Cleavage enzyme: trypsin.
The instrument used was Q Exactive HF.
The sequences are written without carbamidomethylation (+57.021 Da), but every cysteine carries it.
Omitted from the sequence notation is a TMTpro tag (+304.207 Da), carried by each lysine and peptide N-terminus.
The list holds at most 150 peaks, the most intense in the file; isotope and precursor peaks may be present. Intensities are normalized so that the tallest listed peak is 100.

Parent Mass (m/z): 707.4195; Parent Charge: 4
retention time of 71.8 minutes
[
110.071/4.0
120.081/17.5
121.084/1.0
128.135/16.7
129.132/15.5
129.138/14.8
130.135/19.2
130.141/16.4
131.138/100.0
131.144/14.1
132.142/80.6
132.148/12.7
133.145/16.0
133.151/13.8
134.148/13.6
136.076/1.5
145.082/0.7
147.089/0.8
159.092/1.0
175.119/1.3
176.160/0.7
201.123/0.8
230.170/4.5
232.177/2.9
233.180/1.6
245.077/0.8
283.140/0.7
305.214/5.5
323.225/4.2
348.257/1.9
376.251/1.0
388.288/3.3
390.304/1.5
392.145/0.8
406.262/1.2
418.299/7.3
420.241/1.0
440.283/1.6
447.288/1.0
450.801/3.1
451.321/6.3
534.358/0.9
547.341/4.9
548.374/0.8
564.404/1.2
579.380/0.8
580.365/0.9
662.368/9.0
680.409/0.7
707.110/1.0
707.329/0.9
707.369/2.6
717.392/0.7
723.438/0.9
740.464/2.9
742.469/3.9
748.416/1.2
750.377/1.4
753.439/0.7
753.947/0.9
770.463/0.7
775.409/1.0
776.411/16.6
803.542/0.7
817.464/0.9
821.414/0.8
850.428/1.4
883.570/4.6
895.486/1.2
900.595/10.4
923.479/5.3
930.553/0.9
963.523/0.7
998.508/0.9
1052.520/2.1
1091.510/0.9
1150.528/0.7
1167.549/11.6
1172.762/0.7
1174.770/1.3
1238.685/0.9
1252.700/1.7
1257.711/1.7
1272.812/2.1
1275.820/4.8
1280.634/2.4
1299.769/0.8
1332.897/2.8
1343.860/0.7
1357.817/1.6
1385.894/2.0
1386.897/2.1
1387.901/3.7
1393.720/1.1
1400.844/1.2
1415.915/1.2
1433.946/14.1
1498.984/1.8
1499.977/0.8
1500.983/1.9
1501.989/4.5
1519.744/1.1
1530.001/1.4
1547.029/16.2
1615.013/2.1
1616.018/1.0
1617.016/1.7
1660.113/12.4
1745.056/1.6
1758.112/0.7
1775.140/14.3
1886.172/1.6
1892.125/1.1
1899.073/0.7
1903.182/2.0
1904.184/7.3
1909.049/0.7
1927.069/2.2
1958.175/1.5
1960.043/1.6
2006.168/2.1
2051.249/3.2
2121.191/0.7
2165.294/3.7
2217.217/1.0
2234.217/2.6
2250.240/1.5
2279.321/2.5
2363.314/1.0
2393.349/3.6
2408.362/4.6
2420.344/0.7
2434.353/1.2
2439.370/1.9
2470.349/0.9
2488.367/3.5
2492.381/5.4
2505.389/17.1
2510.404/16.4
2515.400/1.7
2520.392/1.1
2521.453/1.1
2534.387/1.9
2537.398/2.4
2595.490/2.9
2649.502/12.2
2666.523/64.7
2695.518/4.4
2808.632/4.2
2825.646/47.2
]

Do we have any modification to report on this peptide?
No, none to report.

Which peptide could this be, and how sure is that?
IEDNFEDIITKPPVRK (prob. 0.99)

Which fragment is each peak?
120.08 (imm F); 121.08 (imm F 13C); 128.14 (reporter); 129.13 (reporter); 129.14 (reporter); 130.14 (reporter); 130.14 (reporter); 131.14 (reporter); 131.14 (reporter); 132.14 (reporter); 132.15 (reporter); 133.15 (reporter); 133.15 (reporter); 134.15 (reporter); 305.21 (whole tag); 390.30 (a1); 392.15 (FED internal); 418.30 (b1); 450.80 (y5^2); 451.32 (y1); 547.34 (b2); 662.37 (b3); 748.42 (a4); 776.41 (b4); 803.54 (y4); 883.57 (y5-NH3); 895.49 (a5); 900.60 (y5); 923.48 (b5); 1052.52 (b6); 1150.53 (b7-NH3); 1167.55 (b7); 1280.63 (b8); 1332.90 (y6); 1393.72 (b9); 1433.95 (y7); 1530.00 (y8-NH3); 1547.03 (y8); 1660.11 (y9); 1758.11 (y10-NH3); 1775.14 (y10); 1886.17 (y11-H2O); 1899.07 (a11); 1904.18 (y11); 1909.05 (b11-H2O); 1927.07 (b11); 2051.25 (y12); 2165.29 (y13)

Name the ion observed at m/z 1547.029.
The annotation at m/z 1547.029 is y8, which stands for the last 8 residues (ITKPPVRK), charge 1+.

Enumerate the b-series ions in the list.
b1, b2, b3, b4, b5, b6, b7, b8, b9 and b11.

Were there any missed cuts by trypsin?
Missed cleavage count: 1; located after R15.